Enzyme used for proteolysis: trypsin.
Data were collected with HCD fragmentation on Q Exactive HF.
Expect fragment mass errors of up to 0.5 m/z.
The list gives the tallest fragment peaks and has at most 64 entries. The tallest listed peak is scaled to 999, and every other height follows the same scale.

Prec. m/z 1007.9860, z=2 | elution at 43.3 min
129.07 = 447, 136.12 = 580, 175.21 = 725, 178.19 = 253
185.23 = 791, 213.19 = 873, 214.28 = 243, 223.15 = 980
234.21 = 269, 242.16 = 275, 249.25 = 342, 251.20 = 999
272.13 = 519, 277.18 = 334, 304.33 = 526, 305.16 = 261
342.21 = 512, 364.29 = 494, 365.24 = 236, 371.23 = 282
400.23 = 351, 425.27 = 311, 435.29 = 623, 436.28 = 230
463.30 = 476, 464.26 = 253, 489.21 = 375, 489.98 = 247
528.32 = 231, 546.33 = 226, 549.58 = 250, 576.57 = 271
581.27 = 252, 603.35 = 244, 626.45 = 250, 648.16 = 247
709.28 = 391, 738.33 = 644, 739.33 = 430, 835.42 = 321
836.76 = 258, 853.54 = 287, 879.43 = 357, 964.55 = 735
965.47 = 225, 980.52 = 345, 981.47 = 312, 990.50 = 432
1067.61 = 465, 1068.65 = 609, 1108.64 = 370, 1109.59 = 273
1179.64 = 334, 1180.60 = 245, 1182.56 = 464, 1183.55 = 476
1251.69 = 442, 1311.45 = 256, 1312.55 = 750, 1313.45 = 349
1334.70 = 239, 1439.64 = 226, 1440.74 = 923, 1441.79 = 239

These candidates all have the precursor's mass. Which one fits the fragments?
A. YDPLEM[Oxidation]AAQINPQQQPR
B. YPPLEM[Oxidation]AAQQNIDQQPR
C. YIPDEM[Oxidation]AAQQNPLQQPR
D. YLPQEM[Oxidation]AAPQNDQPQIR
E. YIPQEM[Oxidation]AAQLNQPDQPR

C

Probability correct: 0.99
Peak labels: y1 (175.21) | y6 (738.33) | y2 (272.13) | b4 (489.21) | y9 (1108.64) | y3 (400.23) | y8 (980.52) | a2 (249.25) | b2 (277.18) | y10 (1179.64) | y9 iso1 (1109.59) | y10 iso1 (1180.60) | y4 (528.32)